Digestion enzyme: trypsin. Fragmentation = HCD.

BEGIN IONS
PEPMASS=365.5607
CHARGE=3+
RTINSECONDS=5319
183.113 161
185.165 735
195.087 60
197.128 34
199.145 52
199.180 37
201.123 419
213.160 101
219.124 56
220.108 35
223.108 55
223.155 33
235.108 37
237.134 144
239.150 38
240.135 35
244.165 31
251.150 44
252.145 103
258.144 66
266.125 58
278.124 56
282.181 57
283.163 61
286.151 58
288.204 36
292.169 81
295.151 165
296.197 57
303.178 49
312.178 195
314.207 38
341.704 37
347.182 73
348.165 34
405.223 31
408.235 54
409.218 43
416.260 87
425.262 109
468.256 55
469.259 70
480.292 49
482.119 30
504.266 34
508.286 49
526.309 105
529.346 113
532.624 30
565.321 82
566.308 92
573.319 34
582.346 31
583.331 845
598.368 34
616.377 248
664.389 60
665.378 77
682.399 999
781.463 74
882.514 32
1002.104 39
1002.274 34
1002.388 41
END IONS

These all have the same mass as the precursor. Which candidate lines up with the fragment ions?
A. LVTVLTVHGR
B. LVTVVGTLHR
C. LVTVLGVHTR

Option B, LVTVVGTLHR. b and y ions that find a matching peak: 6 for A, 11 for B and 6 for C.

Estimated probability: 0.99
Fragment matches: 312.178 y2, 425.262 y3, 526.309 y4, 583.331 y5, 292.169 y5++, 682.399 y6, 341.704 y6++, 781.463 y7, 882.514 y8, 213.160 b2, 314.207 b3, 295.151 y2-NH3, 408.235 y3-NH3, 565.321 y5-H2O, 566.308 y5-NH3, 283.163 y5-H2O++, 664.389 y6-H2O, 665.378 y6-NH3, 296.197 b3-H2O, 185.165 a2, 183.113 VT-H2O internal, 199.145 VV internal, 201.123 VT internal, 223.155 LH-CO internal, 240.135 VGT-H2O internal, 251.150 LH internal, 258.144 VGT internal, 409.218 GTLH internal